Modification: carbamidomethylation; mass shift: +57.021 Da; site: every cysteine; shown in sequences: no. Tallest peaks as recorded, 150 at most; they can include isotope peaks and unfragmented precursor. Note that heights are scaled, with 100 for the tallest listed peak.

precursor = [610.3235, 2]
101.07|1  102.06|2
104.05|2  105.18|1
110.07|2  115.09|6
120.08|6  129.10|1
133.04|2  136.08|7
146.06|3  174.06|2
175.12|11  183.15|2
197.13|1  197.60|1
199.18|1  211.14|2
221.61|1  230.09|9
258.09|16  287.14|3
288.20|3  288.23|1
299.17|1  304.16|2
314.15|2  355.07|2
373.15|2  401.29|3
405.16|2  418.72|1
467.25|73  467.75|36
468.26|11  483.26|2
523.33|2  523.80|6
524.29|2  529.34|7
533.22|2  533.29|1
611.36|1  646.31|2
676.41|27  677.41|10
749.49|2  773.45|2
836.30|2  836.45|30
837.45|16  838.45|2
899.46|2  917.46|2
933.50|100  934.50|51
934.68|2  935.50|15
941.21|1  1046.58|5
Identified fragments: 175.12 y1 +R | 288.20 y2 +L | 401.29 y3 +L | 529.34 y4 +Q | 676.41 y5 +F | 836.45 y6 +C | 418.72 y6++ | 933.50 y7 +P | 467.25 y7++ | 1046.58 y8 +L | 523.80 y8++ | 174.06 b1 +[Acetyl]-M | 287.14 b2 +L | 146.06 a1 | 183.15 int(LP-CO) | 211.14 int(LP) | 230.09 int(PC-CO) | 258.09 int(PC) | 405.16 int(PCF) | 533.22 int(PCFQ) | 101.07 immonium Q | 104.05 immonium M | 120.08 immonium F | 133.04 immonium C(cam) | 467.75 y7++ iso1 | 468.26 y7++ iso2 | 524.29 y8++ iso1 | 677.41 y5 iso1 | 837.45 y6 iso1 | 838.45 y6 iso2 | 934.50 y7 iso1 | 935.50 y7 iso2
Rank 1: [Acetyl]-MLPCFQLLR
Est. probability: 99%
Elemental formula: C55H90N14O13S2
Calculated monoisotopic mass: 1218.6253 Da
Error: +5.8 ppm
Share of listed intensity explained: 90%
Backbone bonds with an ion: 8 of 8
Source protein: Transcription factor 19 (TCF19, Q9Y242)
Protein's organism: Homo sapiens
Neutral mass: 1218.632 Da
Order not shown by the fragments: none

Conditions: The sample material stems from Homo sapiens. Sample conditions: extract: whole proteome; method: triplex SILAC (light/medium/heavy), basic reversed-phase fractionation, Q Exactive; silac mix: light DMSO, medium lenalidomide 1 uM, heavy lenalidomide 10 uM; fraction: 05. The sample was digested using trypsin. Fragmentation technique: HCD.